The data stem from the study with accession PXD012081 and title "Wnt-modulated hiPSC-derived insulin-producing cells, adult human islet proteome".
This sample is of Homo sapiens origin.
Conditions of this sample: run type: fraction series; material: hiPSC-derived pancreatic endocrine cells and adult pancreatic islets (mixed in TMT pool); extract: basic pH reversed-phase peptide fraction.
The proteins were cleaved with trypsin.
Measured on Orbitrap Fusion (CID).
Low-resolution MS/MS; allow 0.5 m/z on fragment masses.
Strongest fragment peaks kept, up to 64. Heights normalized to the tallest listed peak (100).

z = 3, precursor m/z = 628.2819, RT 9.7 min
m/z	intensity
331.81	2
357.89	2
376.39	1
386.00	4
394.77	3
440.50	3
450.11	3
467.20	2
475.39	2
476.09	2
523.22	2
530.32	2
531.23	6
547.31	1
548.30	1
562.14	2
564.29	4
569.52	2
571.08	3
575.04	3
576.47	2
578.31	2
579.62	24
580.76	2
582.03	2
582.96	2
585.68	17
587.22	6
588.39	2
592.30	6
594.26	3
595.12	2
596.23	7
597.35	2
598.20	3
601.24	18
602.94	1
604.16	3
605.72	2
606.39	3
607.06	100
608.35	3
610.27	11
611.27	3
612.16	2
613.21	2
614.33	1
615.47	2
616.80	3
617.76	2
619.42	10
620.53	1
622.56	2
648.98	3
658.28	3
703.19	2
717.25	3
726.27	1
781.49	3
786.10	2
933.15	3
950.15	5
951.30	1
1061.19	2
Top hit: (tmt)-GNM(ox)NC(cam)GAFQAHQM(ox)R
P(correct): 0.90
Modified residues: a TMT 6/10/11-plex tag on the N-terminus, oxidation on M3, carbamidomethylation on C5 and oxidation on M13; Precursor error: +0.2 ppm; Protein match: E3 ubiquitin-protein ligase TRIM33 (TRIM33, Q9UPN9); Position in protein: 578-591; Taxon: Homo sapiens; Residues whose order the peaks leave open: G1-Q9, M13-R14
Assigned peaks:
331.81	2	?
357.89	2	?
376.39	1	?
386.00	4	?
394.77	3	?
440.50	3	?
450.11	3	y3
467.20	2	?
475.39	2	?
476.09	2	?
523.22	2	?
530.32	2	?
531.23	6	?
547.31	1	?
548.30	1	?
562.14	2	?
564.29	4	?
569.52	2	?
571.08	3	?
575.04	3	?
576.47	2	?
578.31	2	?
579.62	24	?
580.76	2	?
582.03	2	?
582.96	2	?
585.68	17	?
587.22	6	y4
588.39	2	y4 iso1
592.30	6	?
594.26	3	?
595.12	2	?
596.23	7	?
597.35	2	?
598.20	3	?
601.24	18	?
602.94	1	?
604.16	3	?
605.72	2	?
606.39	3	?
607.06	100	?
608.35	3	?
610.27	11	?
611.27	3	?
612.16	2	?
613.21	2	?
614.33	1	?
615.47	2	?
616.80	3	?
617.76	2	?
619.42	10	?
620.53	1	?
622.56	2	?
648.98	3	?
658.28	3	y5
703.19	2	?
717.25	3	b11++
726.27	1	?
781.49	3	b12++
786.10	2	?
933.15	3	?
950.15	5	?
951.30	1	?
1061.19	2	?